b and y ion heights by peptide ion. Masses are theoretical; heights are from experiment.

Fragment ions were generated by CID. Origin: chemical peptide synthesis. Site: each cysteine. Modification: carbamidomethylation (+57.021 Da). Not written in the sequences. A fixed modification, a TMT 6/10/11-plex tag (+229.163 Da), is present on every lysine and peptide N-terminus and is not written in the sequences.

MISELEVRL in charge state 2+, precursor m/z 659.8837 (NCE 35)
> 288.203 0.02 "y2"
> 361.211 0.17 "b1"
> 387.271 0.70 "y3"
> 474.295 0.13 "b2"
> 516.314 0.06 "y4"
> 561.327 0.06 "b3"
> 594.336 0.34 "b8++"
> 629.398 0.23 "y5"
> 690.369 0.33 "b4"
> 758.441 0.03 "y6"
> 803.453 0.20 "b5"
> 845.473 0.17 "y7"
> 932.496 1.00 "b6"
> 958.557 0.16 "y8"
> 1031.564 0.09 "b7"

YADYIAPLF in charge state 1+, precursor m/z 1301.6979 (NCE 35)
> 393.234 0.02 "b1"
> 464.271 0.03 "b2"
> 579.298 0.42 "b3"
> 742.361 0.36 "b4"
> 855.445 0.60 "b5"
> 926.482 1.00 "b6"
> 1023.535 0.05 "b7"
> 1136.619 0.21 "b8"

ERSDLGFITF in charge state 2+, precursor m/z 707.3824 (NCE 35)
> 267.134 0.14 "y2"
> 359.213 0.35 "b1"
> 380.218 0.01 "y3"
> 415.732 0.03 "b5++"
> 444.243 0.10 "b6++"
> 515.314 0.03 "b2"
> 517.777 0.85 "b7++"
> 527.286 0.01 "y4"
> 574.319 1.00 "b8++"
> 584.308 0.01 "y5"
> 602.346 0.40 "b3"
> 624.843 0.85 "b9++"
> 697.392 0.03 "y6"
> 717.373 0.31 "b4"
> 830.457 0.06 "b5"
> 887.478 0.09 "b6"
> 1034.547 0.40 "b7"
> 1055.552 0.05 "y9"
> 1147.631 0.34 "b8"
> 1248.679 0.02 "b9"

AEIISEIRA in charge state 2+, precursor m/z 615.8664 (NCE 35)
> 246.156 0.01 "y2"
> 288.161 0.20 "y5++"
> 301.207 0.07 "b1"
> 359.240 0.95 "y3"
> 430.250 0.24 "b2"
> 465.766 0.03 "y8++"
> 488.283 0.02 "y4"
> 543.334 0.21 "b3"
> 571.343 0.51 "b8++"
> 575.315 0.07 "y5"
> 656.418 0.26 "b4"
> 688.399 0.10 "y6"
> 743.450 0.18 "b5"
> 801.483 0.19 "y7"
> 872.493 1.00 "b6"
> 930.525 0.13 "y8"
> 985.577 0.10 "b7"